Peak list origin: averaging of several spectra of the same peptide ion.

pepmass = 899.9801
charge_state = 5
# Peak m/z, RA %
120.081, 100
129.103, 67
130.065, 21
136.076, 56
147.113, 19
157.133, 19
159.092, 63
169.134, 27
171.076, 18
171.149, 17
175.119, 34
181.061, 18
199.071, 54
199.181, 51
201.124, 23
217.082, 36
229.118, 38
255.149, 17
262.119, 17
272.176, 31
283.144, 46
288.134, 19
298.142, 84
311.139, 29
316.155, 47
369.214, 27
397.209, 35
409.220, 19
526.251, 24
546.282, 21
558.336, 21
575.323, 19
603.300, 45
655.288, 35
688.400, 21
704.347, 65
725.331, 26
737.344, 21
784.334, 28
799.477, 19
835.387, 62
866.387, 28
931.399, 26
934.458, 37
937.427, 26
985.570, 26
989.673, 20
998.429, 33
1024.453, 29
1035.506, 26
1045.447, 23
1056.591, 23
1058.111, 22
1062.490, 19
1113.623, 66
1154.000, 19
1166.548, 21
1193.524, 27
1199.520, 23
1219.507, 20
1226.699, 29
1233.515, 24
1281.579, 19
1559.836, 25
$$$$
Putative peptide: E[Glu->pyro-Glu]SVVEWLM[Oxidation]TN[Deamidated]HPHDC[Carbamidomethyl]PVC[Carbamidomethyl]EEGGNC[Carbamidomethyl]HLQDMTVMTGHSFR
Probability: 85%
Other candidates: something unlisted (15%)
Modified residues: cyclisation to pyroglutamate on E1, oxidation on M8, deamidation on N10, carbamidomethylation on C15, carbamidomethylation on C18 and carbamidomethylation on C24 | Chemical formula: C187H279N55O63S6 | Protein: NADH-quinone oxidoreductase subunit G (nuoG, P33602) | Order not fixed by the main ion series: E1-S2, W6-V17, C18-E20, G21-Q27, S36-F37
Assigned peaks: immonium F at 120.081 | immonium W at 159.092 | a2 at 171.076 | y1 at 175.119 | b2-H2O at 181.061 | b2 at 199.071 | b3 at 298.142 | a4 at 369.214 | b4 at 397.209 | y3 at 409.220 | b5 at 526.251 | y4 at 546.282 | y5 at 603.300 | y6 at 704.347 | y7 at 835.387 | y8 at 934.458 | y18(2+) at 1024.453 | y9 at 1035.506 | y10 at 1166.548 | y21(2+) at 1233.515 | y11 at 1281.579

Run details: In terms of species, the sample is from Escherichia coli. Ion dissociation was performed by HCD.